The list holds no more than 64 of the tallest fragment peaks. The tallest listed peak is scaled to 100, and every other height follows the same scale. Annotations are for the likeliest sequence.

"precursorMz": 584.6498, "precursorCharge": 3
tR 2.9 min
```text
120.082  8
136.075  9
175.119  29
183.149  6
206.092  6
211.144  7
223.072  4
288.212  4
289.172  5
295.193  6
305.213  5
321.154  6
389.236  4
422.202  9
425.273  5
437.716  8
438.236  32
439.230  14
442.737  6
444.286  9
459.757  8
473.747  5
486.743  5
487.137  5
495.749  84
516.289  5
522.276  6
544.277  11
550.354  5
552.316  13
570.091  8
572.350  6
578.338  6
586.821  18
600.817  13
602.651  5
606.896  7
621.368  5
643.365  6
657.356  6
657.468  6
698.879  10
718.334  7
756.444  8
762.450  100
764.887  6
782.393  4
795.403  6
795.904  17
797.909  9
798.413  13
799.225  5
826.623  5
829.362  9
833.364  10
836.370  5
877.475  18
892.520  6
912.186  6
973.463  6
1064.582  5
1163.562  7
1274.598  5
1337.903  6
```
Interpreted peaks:
175.119  y(1)
439.230  y(3)
552.316  y(4)
762.450  y(6)
877.475  y(7)
1163.562  y(10)
295.193  b(2)++
438.236  b(5)++
495.749  b(6)++
544.277  b(7)++
600.817  b(8)++
657.356  b(9)++
321.154  y(2)-NH3
422.202  y(3)-NH3
1274.598  y(11)-NH3
572.350  b(2)-NH3
973.463  b(6)-NH3
486.743  b(6)-H2O++
698.879  b(10)-H2O++
183.149  internal-PL-CO
211.144  internal-PL
425.273  internal-PLLT
136.075  imm. Y
305.213  whole tag
Sequences that fit:
- [TMTpro]-RQNGDDPLLTYR [99%]
PTMs: a TMTpro tag on the N-terminus
Molecular formula: C69[13C]7H123N21[15N]2O24
Theoretical neutral mass: 1750.9287 Da
Bond coverage: 7 of 11
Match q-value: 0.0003
Protein: Prelamin-A/C (LMNA, P02545)
Position in protein: 471-482
Taxon: Homo sapiens
Neutral mass: 1750.928 Da
Order taken from the database: R1-Q2, N3-D5, T10-Y11

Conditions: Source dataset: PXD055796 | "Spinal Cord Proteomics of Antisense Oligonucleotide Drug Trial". The sample comes from Homo sapiens. Sample details: run type: fraction series; material: spinal cord tissue; extract: high-pH reversed-phase peptide fraction; fraction: 62. Digestion: trypsin. Instrument and fragmentation method: Orbitrap Astral, HCD.